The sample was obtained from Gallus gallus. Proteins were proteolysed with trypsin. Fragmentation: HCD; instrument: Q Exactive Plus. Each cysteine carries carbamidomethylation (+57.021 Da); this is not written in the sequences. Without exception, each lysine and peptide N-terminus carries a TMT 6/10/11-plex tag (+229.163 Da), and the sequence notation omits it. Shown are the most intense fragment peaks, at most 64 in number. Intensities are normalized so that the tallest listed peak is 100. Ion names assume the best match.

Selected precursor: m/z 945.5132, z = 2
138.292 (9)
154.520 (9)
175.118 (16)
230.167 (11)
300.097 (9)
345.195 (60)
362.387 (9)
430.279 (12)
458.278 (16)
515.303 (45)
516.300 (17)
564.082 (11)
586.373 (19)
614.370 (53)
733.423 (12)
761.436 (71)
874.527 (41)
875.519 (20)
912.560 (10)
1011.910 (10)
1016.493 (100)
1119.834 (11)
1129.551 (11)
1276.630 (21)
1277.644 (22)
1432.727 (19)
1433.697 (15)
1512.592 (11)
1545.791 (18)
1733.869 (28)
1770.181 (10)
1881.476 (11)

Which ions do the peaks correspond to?
1016.493 y9; 761.436 b5; 345.195 b1; 614.370 b4; 515.303 b3; 874.527 b6; 1277.644 y11 M+1; 1276.630 y11; 586.373 a4; 1432.727 y13; 1545.791 y14; 458.278 b2; 175.118 y1; 430.279 a2; 230.167 intact tag

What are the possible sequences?
DLGVFIPAPMSQVMR - 0.99